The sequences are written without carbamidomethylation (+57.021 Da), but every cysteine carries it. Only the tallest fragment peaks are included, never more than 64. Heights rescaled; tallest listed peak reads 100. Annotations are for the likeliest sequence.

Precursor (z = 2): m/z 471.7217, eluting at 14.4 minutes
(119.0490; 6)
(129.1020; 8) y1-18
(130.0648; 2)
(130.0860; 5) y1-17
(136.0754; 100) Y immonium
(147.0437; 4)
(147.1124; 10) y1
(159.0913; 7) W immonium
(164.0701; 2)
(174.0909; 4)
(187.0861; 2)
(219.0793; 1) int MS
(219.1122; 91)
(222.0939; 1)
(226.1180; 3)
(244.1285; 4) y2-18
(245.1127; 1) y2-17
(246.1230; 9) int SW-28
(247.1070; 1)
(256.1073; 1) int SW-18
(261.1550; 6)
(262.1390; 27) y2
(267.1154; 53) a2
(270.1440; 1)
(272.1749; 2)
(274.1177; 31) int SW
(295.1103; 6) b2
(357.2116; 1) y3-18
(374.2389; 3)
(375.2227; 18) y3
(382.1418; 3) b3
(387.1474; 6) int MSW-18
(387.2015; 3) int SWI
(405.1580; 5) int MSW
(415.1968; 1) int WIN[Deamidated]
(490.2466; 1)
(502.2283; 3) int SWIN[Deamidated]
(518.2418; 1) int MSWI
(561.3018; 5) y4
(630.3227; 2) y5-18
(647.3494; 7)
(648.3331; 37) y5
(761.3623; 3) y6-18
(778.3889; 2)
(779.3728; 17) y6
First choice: YMSWIN[Deamidated]K
P(correct): 99%
Molecular formula: C44H63N9O12S | Calculated monoisotopic mass: 941.4317 Da | Precursor mass error: -3.0 ppm | Share of listed intensity explained: 73% | Backbone bonds with an ion: 6 of 6 | Organism: Homo sapiens | Order not shown by the fragments: none

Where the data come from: The sample is from Homo sapiens. Development of a multiplex selected reaction monitoring assay for 15 human tissue kallikreins using synthetic heavy-labeled peptides. Performance was tested on several mass spectrometers and on seminal plasma, sweat and cervico-vaginal fluid. Digested with trypsin. The technique used to fragment the peptides was HCD.